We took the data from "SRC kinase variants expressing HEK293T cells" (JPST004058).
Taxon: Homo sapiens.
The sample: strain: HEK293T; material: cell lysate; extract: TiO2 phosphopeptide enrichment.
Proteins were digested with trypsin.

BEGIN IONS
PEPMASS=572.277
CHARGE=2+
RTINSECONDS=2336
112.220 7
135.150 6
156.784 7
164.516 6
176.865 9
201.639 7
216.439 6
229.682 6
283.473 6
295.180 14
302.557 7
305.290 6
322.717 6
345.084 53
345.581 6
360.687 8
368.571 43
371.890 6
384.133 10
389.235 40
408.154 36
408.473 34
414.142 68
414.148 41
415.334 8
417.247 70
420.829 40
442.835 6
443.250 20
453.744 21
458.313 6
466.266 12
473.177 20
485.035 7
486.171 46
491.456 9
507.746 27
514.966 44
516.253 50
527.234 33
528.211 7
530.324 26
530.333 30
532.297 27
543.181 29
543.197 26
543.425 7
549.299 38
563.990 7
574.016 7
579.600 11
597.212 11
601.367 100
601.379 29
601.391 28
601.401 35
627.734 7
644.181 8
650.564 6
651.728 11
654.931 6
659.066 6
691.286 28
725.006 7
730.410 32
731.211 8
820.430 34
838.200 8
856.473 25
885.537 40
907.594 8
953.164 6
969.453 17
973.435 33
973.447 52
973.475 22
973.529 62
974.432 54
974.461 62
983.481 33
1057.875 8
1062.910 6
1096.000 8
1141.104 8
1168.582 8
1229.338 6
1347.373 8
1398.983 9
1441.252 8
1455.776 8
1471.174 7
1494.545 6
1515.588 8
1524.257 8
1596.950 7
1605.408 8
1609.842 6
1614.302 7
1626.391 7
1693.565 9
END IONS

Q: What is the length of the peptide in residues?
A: Number of residues: 9.

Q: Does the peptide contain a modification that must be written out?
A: Yes - phosphorylation on Y3.

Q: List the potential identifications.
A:
1) GIY[Phospho]EALELR | near certain

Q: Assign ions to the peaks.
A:
ion	m/z
b3	414.142
y3	417.247
y4	530.333
b4	543.181
y5	601.367
y6	730.410
y7	973.435